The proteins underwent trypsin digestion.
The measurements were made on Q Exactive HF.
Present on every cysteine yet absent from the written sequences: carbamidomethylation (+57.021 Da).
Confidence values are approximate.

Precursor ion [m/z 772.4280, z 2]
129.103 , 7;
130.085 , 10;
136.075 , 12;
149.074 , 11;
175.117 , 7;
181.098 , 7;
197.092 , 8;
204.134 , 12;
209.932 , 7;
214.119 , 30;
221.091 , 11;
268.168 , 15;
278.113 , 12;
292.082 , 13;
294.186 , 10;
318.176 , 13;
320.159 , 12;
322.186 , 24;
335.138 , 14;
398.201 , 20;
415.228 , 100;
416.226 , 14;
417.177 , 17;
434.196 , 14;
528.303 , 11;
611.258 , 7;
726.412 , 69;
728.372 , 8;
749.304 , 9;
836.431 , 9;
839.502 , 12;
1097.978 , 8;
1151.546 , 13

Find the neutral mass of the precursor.
1542.841 Da, found by subtracting 1.00728 from the m/z and multiplying the difference by 2.

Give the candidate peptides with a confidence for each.
VNYGVATIPTLPNGK
ID confidence: 0.99
Other possibilities: nothing close

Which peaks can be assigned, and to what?
ion	m/z
y1-H2O	129.103
y1-NH3	130.085
imm(Y)	136.075
b2-NH3	197.092
y2	204.134
b2	214.119
internal YG	221.091
internal NY	278.113
y3	318.176
internal YGV	320.159
y4-NH3	398.201
y4	415.228
b4-NH3	417.177
b4	434.196
y7	726.412
y8	839.502

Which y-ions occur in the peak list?
y2, y3, y4, y7 and y8.